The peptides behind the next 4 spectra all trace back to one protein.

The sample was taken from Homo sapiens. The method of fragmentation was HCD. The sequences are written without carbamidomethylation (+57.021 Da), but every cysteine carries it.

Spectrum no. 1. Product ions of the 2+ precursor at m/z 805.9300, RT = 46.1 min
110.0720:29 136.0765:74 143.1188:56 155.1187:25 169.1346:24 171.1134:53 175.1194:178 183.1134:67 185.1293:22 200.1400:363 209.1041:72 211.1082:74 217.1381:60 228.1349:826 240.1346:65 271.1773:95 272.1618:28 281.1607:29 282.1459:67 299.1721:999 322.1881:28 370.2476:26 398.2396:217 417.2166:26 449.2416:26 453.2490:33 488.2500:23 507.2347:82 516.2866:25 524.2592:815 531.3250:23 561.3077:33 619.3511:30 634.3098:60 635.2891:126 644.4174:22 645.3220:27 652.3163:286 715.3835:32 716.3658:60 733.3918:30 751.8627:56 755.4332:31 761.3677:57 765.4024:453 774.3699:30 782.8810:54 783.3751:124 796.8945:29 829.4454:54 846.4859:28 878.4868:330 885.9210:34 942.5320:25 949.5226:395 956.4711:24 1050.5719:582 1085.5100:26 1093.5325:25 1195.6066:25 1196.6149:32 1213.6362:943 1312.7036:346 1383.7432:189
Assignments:
175.1194  y(1) +R
524.2592  y(4) +PHD
652.3163  y(5) +Q
765.4024  y(6) +L
878.4868  y(7) +L
949.5226  y(8) +A
1050.5719  y(9) +T
1213.6362  y(10) +Y
1312.7036  y(11) +V
1383.7432  y(12) +A
228.1349  b(2) +NL
299.1721  b(3) +A
398.2396  b(4) +V
561.3077  b(5) +Y
733.3918  b(7) +TA
507.2347  y(4)-NH3
634.3098  y(5)-H2O
635.2891  y(5)-NH3
1196.6149  y(10)-NH3
211.1082  b(2)-NH3
281.1607  b(3)-H2O
282.1459  b(3)-NH3
645.3220  b(6)-NH3
715.3835  b(7)-H2O
716.3658  b(7)-NH3
829.4454  b(8)-NH3
942.5320  b(9)-NH3
200.1400  a(2)
271.1773  a(3)
370.2476  a(4)
143.1188  int(AV-CO)
171.1134  int(AV)
185.1293  int(LA)
449.2416  int(YTAL)
110.0720  imm H
136.0765  imm Y
Peptide: NLAVYTALLQPHDR
Match probability: 0.90

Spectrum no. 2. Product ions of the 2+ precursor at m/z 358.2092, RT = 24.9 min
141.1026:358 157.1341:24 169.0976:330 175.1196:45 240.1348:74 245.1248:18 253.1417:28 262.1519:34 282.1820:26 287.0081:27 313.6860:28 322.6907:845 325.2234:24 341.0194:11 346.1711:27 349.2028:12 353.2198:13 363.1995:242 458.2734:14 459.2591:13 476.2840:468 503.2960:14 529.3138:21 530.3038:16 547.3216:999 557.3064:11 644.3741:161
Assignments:
175.1196  y(1) +R
262.1519  y(2) +S
363.1995  y(3) +T
476.2840  y(4) +L
547.3216  y(5) +A
644.3741  y(6) +P
322.6907  y(6)^2
169.0976  b(2) +AP
240.1348  b(3) +A
353.2198  b(4) +L
245.1248  y(2)-NH3
346.1711  y(3)-NH3
458.2734  y(4)-H2O
459.2591  y(4)-NH3
529.3138  y(5)-H2O
313.6860  y(6)-H2O^2
141.1026  a(2)
325.2234  a(4)
349.2028  precursor-H2O^2
282.1820  int(PAL)
Peptide: APALTSR
Match probability: 0.99

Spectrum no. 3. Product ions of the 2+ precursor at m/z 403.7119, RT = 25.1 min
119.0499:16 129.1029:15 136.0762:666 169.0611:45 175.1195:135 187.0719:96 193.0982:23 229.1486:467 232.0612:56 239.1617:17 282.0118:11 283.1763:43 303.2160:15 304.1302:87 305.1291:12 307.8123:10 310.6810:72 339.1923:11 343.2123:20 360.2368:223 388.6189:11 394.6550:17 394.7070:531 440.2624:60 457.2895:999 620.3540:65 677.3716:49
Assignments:
175.1195  y(1) +R
303.2160  y(2) +K
360.2368  y(3) +G
457.2895  y(4) +P
229.1486  y(4)^2
620.3540  y(5) +Y
310.6810  y(5)^2
677.3716  y(6) +G
339.1923  y(6)^2
187.0719  b(2) +EG
343.2123  y(3)-NH3
440.2624  y(4)-NH3
169.0611  b(2)-H2O
394.7070  precursor-H2O^2
283.1763  int(PGK)
136.0762  imm Y
Peptide: EGYPGKR
Match probability: 0.99

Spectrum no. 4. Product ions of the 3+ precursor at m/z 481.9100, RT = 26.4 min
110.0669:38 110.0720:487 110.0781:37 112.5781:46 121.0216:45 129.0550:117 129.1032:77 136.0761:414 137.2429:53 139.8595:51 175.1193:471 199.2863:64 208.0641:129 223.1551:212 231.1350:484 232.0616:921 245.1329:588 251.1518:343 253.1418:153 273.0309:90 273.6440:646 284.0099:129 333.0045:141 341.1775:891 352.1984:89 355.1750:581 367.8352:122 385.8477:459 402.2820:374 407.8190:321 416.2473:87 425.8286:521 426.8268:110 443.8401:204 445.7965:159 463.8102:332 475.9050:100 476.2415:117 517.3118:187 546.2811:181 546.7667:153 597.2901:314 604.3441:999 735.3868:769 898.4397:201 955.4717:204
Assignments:
175.1193  y(1) +R
402.2820  y(3) +VK
517.3118  y(4) +D
604.3441  y(5) +S
735.3868  y(6) +M
898.4397  y(7) +Y
955.4717  y(8) +G
546.7667  y(9)^2 +H
597.2901  y(10)^2 +T
251.1518  b(2) +HL
352.1984  b(3) +T
245.1329  b(4)^2 +H
546.2811  b(5) +G
273.6440  b(5)^2
355.1750  b(6)^2 +Y
223.1551  a(2)
475.9050  precursor-H2O^3
476.2415  precursor-NH3^3
110.0720  imm H
136.0761  imm Y
Peptide: HLTHGYMSDVKR
Match probability: 0.99

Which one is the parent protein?
Serine hydroxymethyltransferase, mitochondrial (SHMT2, P34897).

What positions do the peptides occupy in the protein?
EGYPGKR (98-104), NLAVYTALLQPHDR (147-160), HLTHGYMSDVKR (171-182), APALTSR (428-434).

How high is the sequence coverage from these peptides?
40 of 504 amino acid residues (8%).